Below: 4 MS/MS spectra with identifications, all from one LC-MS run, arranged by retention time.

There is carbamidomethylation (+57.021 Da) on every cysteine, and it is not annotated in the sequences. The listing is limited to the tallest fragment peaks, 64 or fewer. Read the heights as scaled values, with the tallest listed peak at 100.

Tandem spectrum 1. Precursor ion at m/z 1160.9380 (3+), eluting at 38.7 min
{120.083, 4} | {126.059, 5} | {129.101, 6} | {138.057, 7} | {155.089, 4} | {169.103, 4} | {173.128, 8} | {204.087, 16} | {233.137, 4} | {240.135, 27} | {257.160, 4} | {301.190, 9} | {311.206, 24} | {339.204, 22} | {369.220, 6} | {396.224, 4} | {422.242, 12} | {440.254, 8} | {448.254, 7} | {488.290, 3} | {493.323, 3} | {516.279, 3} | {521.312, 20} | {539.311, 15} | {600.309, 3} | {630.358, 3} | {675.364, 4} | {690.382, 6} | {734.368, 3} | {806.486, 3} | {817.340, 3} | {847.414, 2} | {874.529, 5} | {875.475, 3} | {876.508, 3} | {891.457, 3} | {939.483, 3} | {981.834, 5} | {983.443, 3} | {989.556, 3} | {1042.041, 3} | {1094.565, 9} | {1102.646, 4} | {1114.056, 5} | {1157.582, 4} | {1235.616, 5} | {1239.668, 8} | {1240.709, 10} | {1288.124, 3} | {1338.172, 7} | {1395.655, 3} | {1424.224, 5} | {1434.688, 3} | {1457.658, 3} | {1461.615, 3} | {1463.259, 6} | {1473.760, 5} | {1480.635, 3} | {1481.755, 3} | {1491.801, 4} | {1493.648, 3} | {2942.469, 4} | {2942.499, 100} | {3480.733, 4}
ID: TVPAAVPGITFLSGGQSEEEASIHLDAINKFPGK (prob. 0.90)
PTMs: none
Formula: C156H246N40O50
Precursor mass error: -0.4 ppm
Matched intensity: 63%
Backbone bonds with an ion: 13 of 33
Order taken from the database: T1-A4, P7-I9, T10-L12, G14-I23, A27-I28, N29-K30, P32-K34
Annotation:
{120.083, 4} "imm(F)" | {126.059, 5} "?" | {129.101, 6} "y1-H2O" | {138.057, 7} "?" | {155.089, 4} "?" | {169.103, 4} "?" | {173.128, 8} "a2" | {204.087, 16} "?" | {233.137, 4} "?" | {240.135, 27} "int PAA" | {257.160, 4} "?" | {301.190, 9} "y3" | {311.206, 24} "?" | {339.204, 22} "int VPAA" | {369.220, 6} "b4" | {396.224, 4} "?" | {422.242, 12} "b5-H2O" | {440.254, 8} "b5" | {448.254, 7} "y4" | {488.290, 3} "?" | {493.323, 3} "?" | {516.279, 3} "int PGITF" | {521.312, 20} "b6-H2O" | {539.311, 15} "b6" | {600.309, 3} "?" | {630.358, 3} "?" | {675.364, 4} "b8-H2O" | {690.382, 6} "y6" | {734.368, 3} "?" | {806.486, 3} "b9" | {817.340, 3} "?" | {847.414, 2} "?" | {874.529, 5} "y8" | {875.475, 3} "?" | {876.508, 3} "?" | {891.457, 3} "?" | {939.483, 3} "?" | {981.834, 5} "?" | {983.443, 3} "?" | {989.556, 3} "y9" | {1042.041, 3} "?" | {1094.565, 9} "?" | {1102.646, 4} "y10" | {1114.056, 5} "y21++" | {1157.582, 4} "y22++" | {1235.616, 5} "?" | {1239.668, 8} "y11" | {1240.709, 10} "?" | {1288.124, 3} "?" | {1338.172, 7} "y25++" | {1395.655, 3} "?" | {1424.224, 5} "?" | {1434.688, 3} "?" | {1457.658, 3} "?" | {1461.615, 3} "?" | {1463.259, 6} "y28-NH3++" | {1473.760, 5} "?" | {1480.635, 3} "?" | {1481.755, 3} "?" | {1491.801, 4} "?" | {1493.648, 3} "?" | {2942.469, 4} "?" | {2942.499, 100} "y28" | {3480.733, 4} "?"

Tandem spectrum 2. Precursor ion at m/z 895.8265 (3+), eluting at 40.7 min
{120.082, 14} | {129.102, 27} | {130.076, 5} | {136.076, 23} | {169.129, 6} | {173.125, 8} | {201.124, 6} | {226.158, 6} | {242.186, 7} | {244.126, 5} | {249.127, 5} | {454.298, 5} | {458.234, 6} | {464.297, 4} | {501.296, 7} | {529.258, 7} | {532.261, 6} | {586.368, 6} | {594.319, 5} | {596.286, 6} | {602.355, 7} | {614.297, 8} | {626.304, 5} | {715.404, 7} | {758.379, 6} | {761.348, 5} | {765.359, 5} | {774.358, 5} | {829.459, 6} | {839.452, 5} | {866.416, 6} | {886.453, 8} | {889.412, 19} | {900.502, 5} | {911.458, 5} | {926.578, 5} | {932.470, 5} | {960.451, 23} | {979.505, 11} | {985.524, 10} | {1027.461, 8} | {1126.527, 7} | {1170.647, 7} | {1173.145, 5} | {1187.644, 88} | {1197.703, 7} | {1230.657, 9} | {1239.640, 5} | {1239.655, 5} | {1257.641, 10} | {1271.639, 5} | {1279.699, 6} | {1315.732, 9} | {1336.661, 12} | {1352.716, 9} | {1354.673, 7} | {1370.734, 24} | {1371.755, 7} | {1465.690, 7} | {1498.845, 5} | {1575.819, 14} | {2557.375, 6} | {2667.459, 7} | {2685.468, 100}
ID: KPDIDGFLVGGASLKPEFVEIINAR (prob. 0.99)
PTMs: none
Formula: C123H197N31O36
Precursor mass error: +1.5 ppm
Matched intensity: 51%
Backbone bonds with an ion: 12 of 24
Order taken from the database: I4-G6, F7-L8, G10-A12, P16-V19, I21-R25
Annotation:
{120.082, 14} "imm(F)" | {129.102, 27} "?" | {130.076, 5} "?" | {136.076, 23} "?" | {169.129, 6} "?" | {173.125, 8} "?" | {201.124, 6} "?" | {226.158, 6} "b2" | {242.186, 7} "?" | {244.126, 5} "?" | {249.127, 5} "?" | {454.298, 5} "?" | {458.234, 6} "?" | {464.297, 4} "?" | {501.296, 7} "?" | {529.258, 7} "?" | {532.261, 6} "?" | {586.368, 6} "y5" | {594.319, 5} "y10++" | {596.286, 6} "?" | {602.355, 7} "?" | {614.297, 8} "?" | {626.304, 5} "b6" | {715.404, 7} "y6" | {758.379, 6} "?" | {761.348, 5} "?" | {765.359, 5} "?" | {774.358, 5} "?" | {829.459, 6} "?" | {839.452, 5} "?" | {866.416, 6} "?" | {886.453, 8} "b8" | {889.412, 19} "?" | {900.502, 5} "y17++" | {911.458, 5} "?" | {926.578, 5} "?" | {932.470, 5} "?" | {960.451, 23} "?" | {979.505, 11} "?" | {985.524, 10} "b9" | {1027.461, 8} "?" | {1126.527, 7} "?" | {1170.647, 7} "b12" | {1173.145, 5} "y22++" | {1187.644, 88} "y10" | {1197.703, 7} "?" | {1230.657, 9} "y23++" | {1239.640, 5} "b13-H2O" | {1239.655, 5} "?" | {1257.641, 10} "b13" | {1271.639, 5} "?" | {1279.699, 6} "?" | {1315.732, 9} "y11" | {1336.661, 12} "?" | {1352.716, 9} "b14-H2O" | {1354.673, 7} "?" | {1370.734, 24} "b14" | {1371.755, 7} "b14 13C" | {1465.690, 7} "?" | {1498.845, 5} "b15" | {1575.819, 14} "?" | {2557.375, 6} "y24" | {2667.459, 7} "?" | {2685.468, 100} "prec"

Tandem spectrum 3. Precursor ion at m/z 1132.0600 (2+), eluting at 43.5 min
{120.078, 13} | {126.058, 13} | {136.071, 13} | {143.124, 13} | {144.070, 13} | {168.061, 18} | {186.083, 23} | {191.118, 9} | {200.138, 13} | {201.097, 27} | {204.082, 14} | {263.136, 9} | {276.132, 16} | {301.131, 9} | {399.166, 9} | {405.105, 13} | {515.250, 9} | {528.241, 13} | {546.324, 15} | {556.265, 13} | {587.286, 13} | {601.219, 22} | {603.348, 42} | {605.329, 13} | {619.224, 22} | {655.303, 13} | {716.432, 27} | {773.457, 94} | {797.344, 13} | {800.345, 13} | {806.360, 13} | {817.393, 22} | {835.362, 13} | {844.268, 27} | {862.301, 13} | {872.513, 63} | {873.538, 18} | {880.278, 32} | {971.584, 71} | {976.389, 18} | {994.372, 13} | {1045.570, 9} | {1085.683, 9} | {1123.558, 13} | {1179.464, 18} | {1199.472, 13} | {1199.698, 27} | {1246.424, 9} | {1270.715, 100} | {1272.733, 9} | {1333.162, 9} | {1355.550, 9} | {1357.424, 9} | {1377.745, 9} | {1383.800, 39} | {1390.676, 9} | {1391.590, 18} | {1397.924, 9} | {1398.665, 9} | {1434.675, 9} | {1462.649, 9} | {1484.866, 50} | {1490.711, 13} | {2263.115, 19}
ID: SGETEDCTIADIVVGLGTGQIK (prob. 0.99)
PTMs: only the fixed ones
Formula: C94H159N25O37S
Precursor mass error: +0.2 ppm
Matched intensity: 57%
Backbone bonds with an ion: 12 of 21
Order taken from the database: S1-D6, T18-K22
Annotation:
{120.078, 13} "?" | {126.058, 13} "?" | {136.071, 13} "?" | {143.124, 13} "?" | {144.070, 13} "?" | {168.061, 18} "?" | {186.083, 23} "int GQ" | {191.118, 9} "?" | {200.138, 13} "?" | {201.097, 27} "?" | {204.082, 14} "?" | {263.136, 9} "?" | {276.132, 16} "?" | {301.131, 9} "?" | {399.166, 9} "?" | {405.105, 13} "int EDC" | {515.250, 9} "?" | {528.241, 13} "?" | {546.324, 15} "y5" | {556.265, 13} "?" | {587.286, 13} "?" | {601.219, 22} "b6-H2O" | {603.348, 42} "y6" | {605.329, 13} "?" | {619.224, 22} "b6" | {655.303, 13} "?" | {716.432, 27} "y7" | {773.457, 94} "y8" | {797.344, 13} "?" | {800.345, 13} "?" | {806.360, 13} "?" | {817.393, 22} "?" | {835.362, 13} "?" | {844.268, 27} "?" | {862.301, 13} "b8-H2O" | {872.513, 63} "y9" | {873.538, 18} "?" | {880.278, 32} "b8" | {971.584, 71} "y10" | {976.389, 18} "?" | {994.372, 13} "?" | {1045.570, 9} "?" | {1085.683, 9} "?" | {1123.558, 13} "prec-NH3++" | {1179.464, 18} "b11" | {1199.472, 13} "?" | {1199.698, 27} "y12" | {1246.424, 9} "?" | {1270.715, 100} "y13" | {1272.733, 9} "?" | {1333.162, 9} "?" | {1355.550, 9} "?" | {1357.424, 9} "?" | {1377.745, 9} "?" | {1383.800, 39} "y14" | {1390.676, 9} "?" | {1391.590, 18} "b13" | {1397.924, 9} "?" | {1398.665, 9} "?" | {1434.675, 9} "?" | {1462.649, 9} "?" | {1484.866, 50} "y15" | {1490.711, 13} "b14" | {2263.115, 19} "prec"

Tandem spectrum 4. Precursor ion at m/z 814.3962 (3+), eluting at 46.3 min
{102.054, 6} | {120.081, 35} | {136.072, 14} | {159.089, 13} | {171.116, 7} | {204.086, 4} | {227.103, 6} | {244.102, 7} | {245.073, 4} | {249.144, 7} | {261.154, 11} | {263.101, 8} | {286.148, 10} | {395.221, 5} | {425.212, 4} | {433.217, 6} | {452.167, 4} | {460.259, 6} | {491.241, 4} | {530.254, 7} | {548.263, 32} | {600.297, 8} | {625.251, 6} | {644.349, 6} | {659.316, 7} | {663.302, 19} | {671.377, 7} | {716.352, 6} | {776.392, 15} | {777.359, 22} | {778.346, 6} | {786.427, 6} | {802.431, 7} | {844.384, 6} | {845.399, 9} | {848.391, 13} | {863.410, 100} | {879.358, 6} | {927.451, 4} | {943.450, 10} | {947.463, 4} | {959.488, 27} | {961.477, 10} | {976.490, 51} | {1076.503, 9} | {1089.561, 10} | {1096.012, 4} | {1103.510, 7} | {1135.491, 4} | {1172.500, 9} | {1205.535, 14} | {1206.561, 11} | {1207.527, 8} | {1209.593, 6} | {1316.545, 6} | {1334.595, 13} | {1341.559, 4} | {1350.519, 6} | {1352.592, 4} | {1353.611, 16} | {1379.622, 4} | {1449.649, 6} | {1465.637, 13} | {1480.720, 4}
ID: FDVADQTAIDEFIISLDGTENK (prob. 0.99)
PTMs: none
Formula: C107H165N25O40
Precursor mass error: +0.9 ppm
Matched intensity: 66%
Backbone bonds with an ion: 16 of 21
Order taken from the database: F1-D2, V3-A4, Q6-T7, T19-E20, N21-K22
Annotation:
{102.054, 6} "imm(E)" | {120.081, 35} "imm(F)" | {136.072, 14} "?" | {159.089, 13} "?" | {171.116, 7} "int VA" | {204.086, 4} "?" | {227.103, 6} "?" | {244.102, 7} "?" | {245.073, 4} "int DE" | {249.144, 7} "?" | {261.154, 11} "y2" | {263.101, 8} "b2" | {286.148, 10} "?" | {395.221, 5} "?" | {425.212, 4} "?" | {433.217, 6} "b4" | {452.167, 4} "?" | {460.259, 6} "?" | {491.241, 4} "y4" | {530.254, 7} "y5-H2O" | {548.263, 32} "y5" | {600.297, 8} "?" | {625.251, 6} "?" | {644.349, 6} "?" | {659.316, 7} "?" | {663.302, 19} "y6" | {671.377, 7} "?" | {716.352, 6} "?" | {776.392, 15} "y7" | {777.359, 22} "b7" | {778.346, 6} "?" | {786.427, 6} "?" | {802.431, 7} "?" | {844.384, 6} "?" | {845.399, 9} "y8-H2O" | {848.391, 13} "b8" | {863.410, 100} "y8" | {879.358, 6} "?" | {927.451, 4} "?" | {943.450, 10} "b9-H2O" | {947.463, 4} "y17++" | {959.488, 27} "y9-NH3" | {961.477, 10} "b9" | {976.490, 51} "y9" | {1076.503, 9} "b10" | {1089.561, 10} "y10" | {1096.012, 4} "?" | {1103.510, 7} "?" | {1135.491, 4} "?" | {1172.500, 9} "?" | {1205.535, 14} "b11" | {1206.561, 11} "?" | {1207.527, 8} "?" | {1209.593, 6} "?" | {1316.545, 6} "?" | {1334.595, 13} "b12-H2O" | {1341.559, 4} "?" | {1350.519, 6} "?" | {1352.592, 4} "b12" | {1353.611, 16} "?" | {1379.622, 4} "?" | {1449.649, 6} "?" | {1465.637, 13} "b13" | {1480.720, 4} "y13"

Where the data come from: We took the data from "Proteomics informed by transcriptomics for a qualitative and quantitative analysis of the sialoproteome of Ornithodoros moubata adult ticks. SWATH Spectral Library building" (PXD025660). Species sampled: Ornithodoros moubata. The study characterises the saliva proteome of adult female and male Ornithodoros moubata soft ticks to find candidate antigens for anti-tick vaccines. Three biological replicate saliva pools per sex were analysed by DDA LC-MS/MS and SWATH-MS, with a pooled sample used to build the SWATH spectral library. This dataset holds the library-building run. Experimental condition: material: saliva; time: adult, newly moulted, 4 months old; treatment: pilocarpine-stimulated salivation. enzyme=trypsin. The instrument used was TripleTOF 6600.